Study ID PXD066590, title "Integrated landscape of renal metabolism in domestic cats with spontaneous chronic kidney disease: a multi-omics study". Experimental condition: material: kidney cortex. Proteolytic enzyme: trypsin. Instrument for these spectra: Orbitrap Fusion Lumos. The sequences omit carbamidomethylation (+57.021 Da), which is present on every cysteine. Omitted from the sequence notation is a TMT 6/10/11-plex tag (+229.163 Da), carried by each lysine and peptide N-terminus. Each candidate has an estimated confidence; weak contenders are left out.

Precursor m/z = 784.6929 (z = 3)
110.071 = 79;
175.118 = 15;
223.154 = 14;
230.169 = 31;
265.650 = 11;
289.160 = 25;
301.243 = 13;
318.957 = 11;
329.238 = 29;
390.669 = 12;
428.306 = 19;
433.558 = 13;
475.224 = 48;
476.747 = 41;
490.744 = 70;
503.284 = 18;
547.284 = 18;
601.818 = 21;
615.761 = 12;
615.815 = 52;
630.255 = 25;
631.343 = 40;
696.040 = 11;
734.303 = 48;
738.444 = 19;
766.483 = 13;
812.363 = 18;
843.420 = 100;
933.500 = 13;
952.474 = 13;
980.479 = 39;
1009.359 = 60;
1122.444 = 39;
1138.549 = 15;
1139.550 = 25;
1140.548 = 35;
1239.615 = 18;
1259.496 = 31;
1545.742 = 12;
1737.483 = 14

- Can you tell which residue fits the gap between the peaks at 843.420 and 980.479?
  Observed difference: 137.059. Matching residue: histidine (H). Residue mass: 137.059.

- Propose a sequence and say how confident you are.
  LCQPDHIHICDGSDGENR (high)

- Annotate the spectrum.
  175.118,y1
289.160,y2
475.224,y4
734.303,y7
1009.359,y9
1122.444,y10
1259.496,y11
630.255,y11^2
503.284,b2
631.343,b3
843.420,b5
980.479,b6
490.744,b6^2
547.284,b7^2
615.815,b8^2
110.071,Imm-H
230.169,intact tag

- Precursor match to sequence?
  Using the theoretical m/z of 784.6935, one obtains an error of -0.7 ppm.

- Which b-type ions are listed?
  b2, b3, b5, b6, b7 and b8.